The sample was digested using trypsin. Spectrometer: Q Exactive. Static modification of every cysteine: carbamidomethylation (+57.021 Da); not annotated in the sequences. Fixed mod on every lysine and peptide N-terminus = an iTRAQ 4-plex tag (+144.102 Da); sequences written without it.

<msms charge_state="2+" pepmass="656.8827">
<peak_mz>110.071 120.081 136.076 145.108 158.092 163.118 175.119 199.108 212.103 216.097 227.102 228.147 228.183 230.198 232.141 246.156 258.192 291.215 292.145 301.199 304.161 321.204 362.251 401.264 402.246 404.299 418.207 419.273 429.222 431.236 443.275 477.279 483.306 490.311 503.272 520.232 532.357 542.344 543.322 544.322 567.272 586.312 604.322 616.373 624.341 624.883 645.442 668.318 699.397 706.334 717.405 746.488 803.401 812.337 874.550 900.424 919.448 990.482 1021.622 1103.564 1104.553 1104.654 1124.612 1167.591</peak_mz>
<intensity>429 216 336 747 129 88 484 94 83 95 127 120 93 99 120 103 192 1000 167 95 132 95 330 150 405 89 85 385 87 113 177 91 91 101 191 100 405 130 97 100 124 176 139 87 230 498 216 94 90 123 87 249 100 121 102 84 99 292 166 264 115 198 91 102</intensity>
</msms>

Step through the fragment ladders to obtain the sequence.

The precursor appears at m/z 656.8827 with charge 2+; its neutral mass is 1311.751 Da.

In the y series, reading runs from the C-terminus and begins at water plus a proton (19.018):
y1 291.215: +272.197 = K(+144.10)
y2 419.273: +128.058 = Q
y3 532.357: +113.084 = L/I
y4 645.442: +113.085 = L/I
y5 746.488: +101.046 = T
y6 874.550: +128.062 = Q
y7 1021.622: +147.072 = F
Subtracting the last y ion from MH+: 291.14 = M(+15.99) with the terminal +144.10

b ions, from the N-terminus, starting at a proton (1.007):
b1 292.145: +291.138 = M(+15.99) with the terminal +144.10
b3 567.272: +275.127 = possibly F + Q
b4 668.318: +101.046 = T

The matching peptide is M[Oxidation]FQTLIQK; 1311.746 Da is its calculated mass. Caveat: nothing in these steps tells L from I.

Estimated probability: 99%
Ions assigned: y1 = 291.215, intact tag = 145.108, prec-CH4SO^2 = 624.883, y2-NH3 = 402.246, y3 = 532.357, y2 = 419.273, y5 = 746.488, y4 = 645.442, immonium F = 120.081, b3-CH4SO = 503.272, b1 = 292.145, y7 = 1021.622, y2-H2O = 401.264, b4-CH4SO = 604.322, b3 = 567.272, y6 = 874.550, b4 = 668.318, b5-CH4SO = 717.405